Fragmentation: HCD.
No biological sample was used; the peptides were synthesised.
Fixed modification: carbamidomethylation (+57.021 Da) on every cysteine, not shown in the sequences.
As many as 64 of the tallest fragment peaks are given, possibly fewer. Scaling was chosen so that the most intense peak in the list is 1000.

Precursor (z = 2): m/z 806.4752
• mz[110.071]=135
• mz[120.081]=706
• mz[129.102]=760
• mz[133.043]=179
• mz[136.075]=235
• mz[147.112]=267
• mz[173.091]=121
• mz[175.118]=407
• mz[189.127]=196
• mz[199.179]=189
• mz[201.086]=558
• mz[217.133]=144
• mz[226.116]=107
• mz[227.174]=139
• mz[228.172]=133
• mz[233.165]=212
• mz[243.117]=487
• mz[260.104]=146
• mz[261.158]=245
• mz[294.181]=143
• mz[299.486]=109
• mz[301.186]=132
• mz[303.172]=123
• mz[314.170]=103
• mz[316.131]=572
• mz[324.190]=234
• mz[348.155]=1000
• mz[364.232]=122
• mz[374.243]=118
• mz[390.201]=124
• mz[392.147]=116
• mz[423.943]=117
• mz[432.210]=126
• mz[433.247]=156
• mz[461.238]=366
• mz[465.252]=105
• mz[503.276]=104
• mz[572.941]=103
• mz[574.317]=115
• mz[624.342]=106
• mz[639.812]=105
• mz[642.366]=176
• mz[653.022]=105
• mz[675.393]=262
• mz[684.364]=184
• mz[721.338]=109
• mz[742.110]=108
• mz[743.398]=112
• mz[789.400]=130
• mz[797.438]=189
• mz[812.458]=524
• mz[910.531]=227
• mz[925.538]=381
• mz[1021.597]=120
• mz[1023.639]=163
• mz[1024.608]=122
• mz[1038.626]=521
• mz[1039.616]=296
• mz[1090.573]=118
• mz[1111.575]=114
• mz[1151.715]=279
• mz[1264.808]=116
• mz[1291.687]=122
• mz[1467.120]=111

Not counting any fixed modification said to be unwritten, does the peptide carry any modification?
Negative.

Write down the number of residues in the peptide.
Peptide length = 13 residues.

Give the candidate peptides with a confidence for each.
AEFLILLHMLQRK
Chance of being right: 99%

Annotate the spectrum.
imm(H) = 110.071, imm(F) = 120.081, y1-H2O = 129.102, y1 = 147.112, a2 = 173.091, b2 = 201.086, b3 = 348.155, int. LLH = 364.232, int. FLI = 374.243, int. EFL = 390.201, a4 = 433.247, b4 = 461.238, b5 = 574.317, y5 = 675.393, y6 = 812.458, y7 = 925.538, y8-NH3 = 1021.597, y8 = 1038.626, y9 = 1151.715, y10 = 1264.808

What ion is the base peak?
The ion b3 accounts for m/z 348.155: the first 3 residues (AEF), charge 1+.

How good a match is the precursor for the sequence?
Calc. m/z 806.4738, error +1.7 ppm.

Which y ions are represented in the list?
y1, y5, y6, y7, y8, y9 and y10.

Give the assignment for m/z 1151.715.
The peak at m/z 1151.715 comes from y9, that is, the last 9 residues (ILLHMLQRK), charge 1+.